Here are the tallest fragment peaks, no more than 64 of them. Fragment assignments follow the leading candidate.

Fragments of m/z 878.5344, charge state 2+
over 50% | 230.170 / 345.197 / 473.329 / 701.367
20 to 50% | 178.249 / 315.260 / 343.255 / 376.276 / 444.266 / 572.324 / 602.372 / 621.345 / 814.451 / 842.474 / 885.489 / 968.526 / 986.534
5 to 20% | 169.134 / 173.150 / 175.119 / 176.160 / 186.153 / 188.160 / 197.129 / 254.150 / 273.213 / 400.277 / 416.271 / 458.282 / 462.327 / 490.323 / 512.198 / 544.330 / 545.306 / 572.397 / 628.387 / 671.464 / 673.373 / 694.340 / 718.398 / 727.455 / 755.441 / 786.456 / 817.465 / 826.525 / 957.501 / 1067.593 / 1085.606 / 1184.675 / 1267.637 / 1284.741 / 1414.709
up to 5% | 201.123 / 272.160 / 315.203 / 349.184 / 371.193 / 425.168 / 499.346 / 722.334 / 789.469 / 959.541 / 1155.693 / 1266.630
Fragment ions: {"internal VP-CO": 169.134, "internal VP": 197.129, "internal TV": 201.123, "tag ion": 230.170, "internal ATV-H2O": 254.150, "internal ATV": 272.160, "b1": 345.197, "internal QEI": 371.193, "y1": 376.276, "a2": 416.271, "b2": 444.266, "y2": 473.329, "a3": 544.330, "b3": 572.324, "y3": 572.397, "y4": 671.464, "a4": 673.373, "b4": 701.367, "a5": 786.456, "b5": 814.451, "b6": 885.489, "b7-H2O": 968.526, "b7": 986.534, "b8-H2O": 1067.593, "b8": 1085.606, "b9": 1184.675}
Call: [TMT6plex]-DVQEIATVVVPK[TMT6plex] (99%)
Modifications: a TMT 6/10/11-plex tag on the N-terminus and a TMT 6/10/11-plex tag on K12; Molecular formula: C74[13C]8H140N16[15N]2O23; Calculated mass: 1755.0548 Da; Precursor error: -0.3 ppm; Intensity explained: 61%; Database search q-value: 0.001; From protein: Protein LLP homolog (LLPH, Q9BRT6); Residues: 43-54; Observed mass: 1755.054 Da

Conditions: The sample derives from Homo sapiens. The study measures time-resolved protein secretion of the hepatocyte cell lines HepG2 and HepaRG after acute-phase stimulation with IL1b or IL6, using short serum-free collection windows over several days. It also tests ADAM and matrix metalloprotease inhibitors, such as TAPI-0, for their effect on cell surface shedding. Samples were multiplexed with TMT labels. Recorded for this sample: material: secretome (cell culture supernatant). Protease: trypsin. Instrument used: Q Exactive.